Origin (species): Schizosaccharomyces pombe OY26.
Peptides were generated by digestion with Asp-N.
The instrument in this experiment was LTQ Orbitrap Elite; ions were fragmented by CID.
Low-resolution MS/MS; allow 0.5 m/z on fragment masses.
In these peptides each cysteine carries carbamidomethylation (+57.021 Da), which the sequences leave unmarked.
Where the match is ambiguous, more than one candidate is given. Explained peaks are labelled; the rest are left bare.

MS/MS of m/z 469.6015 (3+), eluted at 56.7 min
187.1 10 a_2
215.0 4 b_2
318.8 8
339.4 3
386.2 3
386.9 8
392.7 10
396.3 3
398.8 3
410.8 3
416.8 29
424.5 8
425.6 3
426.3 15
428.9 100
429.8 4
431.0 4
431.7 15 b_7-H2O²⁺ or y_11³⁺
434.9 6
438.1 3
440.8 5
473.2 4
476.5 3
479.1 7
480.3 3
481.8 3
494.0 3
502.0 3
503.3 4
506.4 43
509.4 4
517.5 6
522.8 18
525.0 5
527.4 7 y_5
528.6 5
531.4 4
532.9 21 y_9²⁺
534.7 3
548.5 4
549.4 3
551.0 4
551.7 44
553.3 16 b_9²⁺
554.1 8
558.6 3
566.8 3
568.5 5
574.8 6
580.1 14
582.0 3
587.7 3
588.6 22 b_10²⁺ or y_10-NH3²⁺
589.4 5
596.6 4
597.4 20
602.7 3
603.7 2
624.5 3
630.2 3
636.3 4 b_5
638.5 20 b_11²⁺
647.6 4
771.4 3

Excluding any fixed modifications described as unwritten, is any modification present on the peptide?
No, nothing to report.

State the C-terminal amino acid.
Leucine or isoleucine, L/I.

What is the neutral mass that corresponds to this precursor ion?
1405.783 Da, i.e. (m/z − 1.00728) × 3.

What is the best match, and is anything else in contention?
DVQHRPFPKAVL (confidence 0.99)

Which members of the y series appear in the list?
y5 and y9.

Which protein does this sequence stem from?
Exosome complex exonuclease dis3 (dis3, P37202), residues 461 to 472.

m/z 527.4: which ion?
The signal at m/z 527.4 corresponds to y_5, namely the last 5 residues (PKAVL), charge 1+.

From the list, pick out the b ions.
b2, b5, b9 and b11.